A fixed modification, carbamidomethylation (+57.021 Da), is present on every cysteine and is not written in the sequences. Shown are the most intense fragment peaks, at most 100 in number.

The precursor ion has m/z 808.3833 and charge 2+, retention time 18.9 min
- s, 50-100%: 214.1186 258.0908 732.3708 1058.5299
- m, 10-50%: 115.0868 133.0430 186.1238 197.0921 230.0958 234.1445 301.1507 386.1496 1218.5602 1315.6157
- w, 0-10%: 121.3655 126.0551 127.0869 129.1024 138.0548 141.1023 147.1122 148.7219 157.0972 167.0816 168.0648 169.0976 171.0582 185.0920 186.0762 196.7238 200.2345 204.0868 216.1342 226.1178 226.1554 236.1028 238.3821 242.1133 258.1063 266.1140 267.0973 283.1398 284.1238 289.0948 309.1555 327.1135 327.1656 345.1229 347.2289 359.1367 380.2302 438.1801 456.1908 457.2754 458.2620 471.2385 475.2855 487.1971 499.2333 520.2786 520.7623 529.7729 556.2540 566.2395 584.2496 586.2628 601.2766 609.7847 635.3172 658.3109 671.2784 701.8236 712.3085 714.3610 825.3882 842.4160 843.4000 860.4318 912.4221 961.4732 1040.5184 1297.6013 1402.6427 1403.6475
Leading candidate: NVSPCPTQPCQLSK
Confidence in the match: 99%
PTMs: only the fixed ones | Chemical formula: C66H110N20O23S2 | Theoretical neutral mass: 1614.7494 Da | Explained intensity: 86% | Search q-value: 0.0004 | From protein: NPC intracellular cholesterol transporter 2 (NPC2, P61916) | Protein positions: 38-51 | Organism: Homo sapiens | Cleavage: one end was not made by the enzyme | Residues the ladder does not order: N1-V2
Ion assignments:
y_1-H2O+	129.1024
Imm-C(cam)	133.0430
y_1+	147.1122
int. SP-CO	157.0972
int. SP-H2O	167.0816
int. SP	185.0920
a_2+	186.1238
b_2-NH3+	197.0921
b_2+	214.1186
y_2-H2O+	216.1342
int. QP	226.1178
int. PC-CO	230.0958
y_2+	234.1445
int. PC	258.0908
b_3-H2O+	283.1398
b_3-NH3+	284.1238
int. CQ	289.0948
b_3+	301.1507
int. PTQ-H2O	309.1555
int. SPC-H2O	327.1135
int. PTQ	327.1656
int. SPC	345.1229
y_3+	347.2289
int. CPT	359.1367
int. QPC	386.1496
int. PCPT	456.1908
y_4-H2O+	457.2754
y_4-NH3+	458.2620
y_4+	475.2855
int. CPTQ	487.1971
int. PCQL	499.2333
y_9-H2O++	520.7623
y_9++	529.7729
int. PCPTQ	584.2496
int. PCQLS	586.2628
y_10-NH3++	601.2766
y_10++	609.7847
y_5+	635.3172
y_11++	658.3109
y_12++	701.8236
int. PTQPCQ	712.3085
y_6-H2O+	714.3610
y_6+	732.3708
y_7-H2O+	842.4160
y_7-NH3+	843.4000
y_7+	860.4318
y_8+	961.4732
y_9-H2O+	1040.5184
y_9+	1058.5299
y_10+	1218.5602
y_11-H2O+	1297.6013
y_11+	1315.6157
y_12+	1402.6427
y_12+ iso1	1403.6475

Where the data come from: Biological source: Homo sapiens. The study asks whether elexacaftor/tezacaftor/ivacaftor (ETI) modulator therapy shifts the cystic fibrosis sputum proteome toward health. Sputum from people with cystic fibrosis was sampled before and after starting ETI and compared with sputum from healthy volunteers and with repeat samples from patients not eligible for ETI, using label-free proteomics. Conditions of this sample: material: sputum. Protease: trypsin. The instrument was Q Exactive HF.